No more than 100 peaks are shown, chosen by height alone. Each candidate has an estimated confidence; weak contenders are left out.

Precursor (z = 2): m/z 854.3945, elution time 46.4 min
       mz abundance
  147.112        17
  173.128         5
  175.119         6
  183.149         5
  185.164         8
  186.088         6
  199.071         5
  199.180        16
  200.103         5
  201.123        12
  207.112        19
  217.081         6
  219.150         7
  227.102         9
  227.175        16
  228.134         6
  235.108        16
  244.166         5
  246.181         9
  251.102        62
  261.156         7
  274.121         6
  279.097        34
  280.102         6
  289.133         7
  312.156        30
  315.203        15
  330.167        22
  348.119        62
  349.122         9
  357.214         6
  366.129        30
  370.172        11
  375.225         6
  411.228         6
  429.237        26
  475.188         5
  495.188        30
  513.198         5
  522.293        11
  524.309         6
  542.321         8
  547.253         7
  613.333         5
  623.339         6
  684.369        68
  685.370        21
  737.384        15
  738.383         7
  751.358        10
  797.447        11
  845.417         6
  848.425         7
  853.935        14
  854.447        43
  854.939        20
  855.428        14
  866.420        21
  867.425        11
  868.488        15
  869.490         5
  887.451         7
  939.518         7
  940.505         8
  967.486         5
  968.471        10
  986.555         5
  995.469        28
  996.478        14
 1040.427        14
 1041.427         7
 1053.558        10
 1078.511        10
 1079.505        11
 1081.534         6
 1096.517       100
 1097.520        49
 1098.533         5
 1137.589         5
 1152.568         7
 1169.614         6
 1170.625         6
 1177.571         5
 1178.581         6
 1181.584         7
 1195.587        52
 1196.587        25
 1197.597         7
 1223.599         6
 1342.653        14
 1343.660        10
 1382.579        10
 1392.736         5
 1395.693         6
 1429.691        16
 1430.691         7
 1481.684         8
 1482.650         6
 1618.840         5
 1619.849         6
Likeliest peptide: DYSFVTEENTFEVK
ID confidence: 99%
Competing matches: -
Precursor mass error: +4.0 ppm | Intensity explained: 56% | Bonds covered: 12 of 13 | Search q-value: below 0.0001 | Measured neutral mass: 1706.774 Da | Order not fixed by the main ion series: D1-Y2
Explained peaks: {"147.112": "y1", "173.128": "internal-VT-CO", "201.123": "internal-VT", "207.112": "internal-SF-CO", "235.108": "internal-SF", "246.181": "y2", "251.102": "a2", "279.097": "b2", "280.102": "b2 M+1", "312.156": "internal-VTE-H2O", "330.167": "internal-VTE", "348.119": "b3-H2O", "349.122": "b3-H2O M+1", "357.214": "y3-H2O", "366.129": "b3", "375.225": "y3", "495.188": "b4-H2O", "513.198": "b4", "522.293": "y4", "623.339": "y5", "737.384": "y6", "738.383": "y6 M+1", "866.420": "y7", "867.425": "y7 M+1", "995.469": "y8", "996.478": "y8 M+1", "1078.511": "y9-H2O", "1096.517": "y9", "1097.520": "y9 M+1", "1098.533": "y9 M+2", "1177.571": "y10-H2O", "1178.581": "y10-H2O M+1", "1195.587": "y10", "1196.587": "y10 M+1", "1197.597": "y10 M+2", "1342.653": "y11", "1343.660": "y11 M+1", "1429.691": "y12", "1430.691": "y12 M+1"}

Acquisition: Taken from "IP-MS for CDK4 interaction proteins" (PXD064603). The sample is from Homo sapiens. Digested with trypsin. Setup: Orbitrap Fusion Lumos, HCD.